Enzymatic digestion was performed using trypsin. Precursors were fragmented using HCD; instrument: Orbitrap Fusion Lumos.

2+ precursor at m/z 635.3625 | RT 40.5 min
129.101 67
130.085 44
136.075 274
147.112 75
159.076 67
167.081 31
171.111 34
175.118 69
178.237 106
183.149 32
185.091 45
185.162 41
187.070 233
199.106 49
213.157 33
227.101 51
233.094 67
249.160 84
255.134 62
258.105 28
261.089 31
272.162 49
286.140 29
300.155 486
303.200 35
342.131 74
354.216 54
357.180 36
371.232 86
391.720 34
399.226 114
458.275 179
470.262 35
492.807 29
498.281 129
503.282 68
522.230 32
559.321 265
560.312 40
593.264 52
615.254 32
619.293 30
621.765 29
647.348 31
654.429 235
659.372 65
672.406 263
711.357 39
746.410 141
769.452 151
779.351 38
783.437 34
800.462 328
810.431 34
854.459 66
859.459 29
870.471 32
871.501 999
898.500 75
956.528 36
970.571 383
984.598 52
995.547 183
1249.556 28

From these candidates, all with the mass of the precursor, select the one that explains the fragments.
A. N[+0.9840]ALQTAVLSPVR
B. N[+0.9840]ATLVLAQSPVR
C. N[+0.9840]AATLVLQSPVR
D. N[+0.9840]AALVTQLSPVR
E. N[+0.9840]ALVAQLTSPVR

Option E, N[+0.9840]ALVAQLTSPVR. Ion matches (b and y): 6 for A, 3 for B, 4 for C, 6 for D and 11 for E.

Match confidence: 98%
Peak annotations: 175.118 [y1], 458.275 [y4], 559.321 [y5], 672.406 [y6], 800.462 [y7], 871.501 [y8], 970.571 [y9], 187.070 [b2], 300.155 [b3], 399.226 [b4], 470.262 [b5], 354.216 [y3-NH3], 783.437 [y7-NH3], 159.076 [a2], 272.162 [a3], 371.232 [a4], 167.081 [internal SP-H2O], 171.111 [internal VA], 185.091 [internal SP], 286.140 [internal TSP]